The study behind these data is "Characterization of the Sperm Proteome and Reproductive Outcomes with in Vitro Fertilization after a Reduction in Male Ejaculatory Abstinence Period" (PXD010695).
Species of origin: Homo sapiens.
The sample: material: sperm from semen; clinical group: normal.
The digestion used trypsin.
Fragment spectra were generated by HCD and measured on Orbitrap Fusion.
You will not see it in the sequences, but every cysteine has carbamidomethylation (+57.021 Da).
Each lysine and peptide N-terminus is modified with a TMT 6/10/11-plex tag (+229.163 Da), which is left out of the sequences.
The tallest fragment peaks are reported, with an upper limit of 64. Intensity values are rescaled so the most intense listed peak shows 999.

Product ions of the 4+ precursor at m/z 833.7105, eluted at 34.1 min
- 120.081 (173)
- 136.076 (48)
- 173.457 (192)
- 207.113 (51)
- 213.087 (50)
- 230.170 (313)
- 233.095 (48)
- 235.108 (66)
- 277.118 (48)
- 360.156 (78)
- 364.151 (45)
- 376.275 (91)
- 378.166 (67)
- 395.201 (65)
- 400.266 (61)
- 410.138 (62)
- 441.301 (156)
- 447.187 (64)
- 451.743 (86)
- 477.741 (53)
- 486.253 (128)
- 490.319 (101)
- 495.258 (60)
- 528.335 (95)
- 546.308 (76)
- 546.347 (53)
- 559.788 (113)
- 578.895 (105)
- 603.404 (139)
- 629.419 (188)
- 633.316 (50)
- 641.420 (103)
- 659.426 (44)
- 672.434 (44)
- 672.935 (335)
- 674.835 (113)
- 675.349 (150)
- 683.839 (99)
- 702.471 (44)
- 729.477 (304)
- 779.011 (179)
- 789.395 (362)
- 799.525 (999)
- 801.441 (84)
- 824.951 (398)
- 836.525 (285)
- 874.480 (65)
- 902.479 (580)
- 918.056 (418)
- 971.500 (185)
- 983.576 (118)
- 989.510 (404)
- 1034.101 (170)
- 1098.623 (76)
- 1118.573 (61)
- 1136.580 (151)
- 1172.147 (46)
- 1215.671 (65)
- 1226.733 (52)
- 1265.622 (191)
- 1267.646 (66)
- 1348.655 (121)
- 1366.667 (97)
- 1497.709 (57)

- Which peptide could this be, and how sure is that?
  TSQENISFETMYDVLSTKPVLNK
How sure: confident, 99%

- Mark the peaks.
  120.081: imm F; 136.076: imm Y; 207.113: SF-CO internal; 230.170: whole tag; 233.095: TM internal; 235.108: SF internal; 277.118: FE internal; 360.156: FET-H2O internal; 364.151: SFE internal; 376.275: y1+; 378.166: FET internal; 400.266: y5++; 410.138: MYD internal; 490.319: y2+; 528.335: STK-H2O internal; 546.308: b3+; 546.347: STK internal; 578.895: y6++; 603.404: y3+; 629.419: y7++; 659.426: LSTK internal; 672.935: y8++; 675.349: b4+; 702.471: y4+; 729.477: y9++; 779.011: y10++; 789.395: b5+; 799.525: y5+; 836.525: y11++; 874.480: a6+; 902.479: b6+; 918.056: y12++; 971.500: b7-H2O+; 983.576: y13++; 989.510: b7+; 1034.101: y14++; 1098.623: y15++; 1118.573: b8-H2O+; 1136.580: b8+; 1172.147: y16++; 1215.671: y17++; 1265.622: b9+; 1348.655: b10-H2O+; 1366.667: b10+; 1497.709: b11+

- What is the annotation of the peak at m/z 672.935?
  m/z 672.935 is assigned as y8++, that is, the last 8 residues (STKPVLNK), charge 2+.

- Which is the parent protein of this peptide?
  Acid ceramidase (ASAH1, Q13510), residues 344 to 366.

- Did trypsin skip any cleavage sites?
  Missed sites: 0.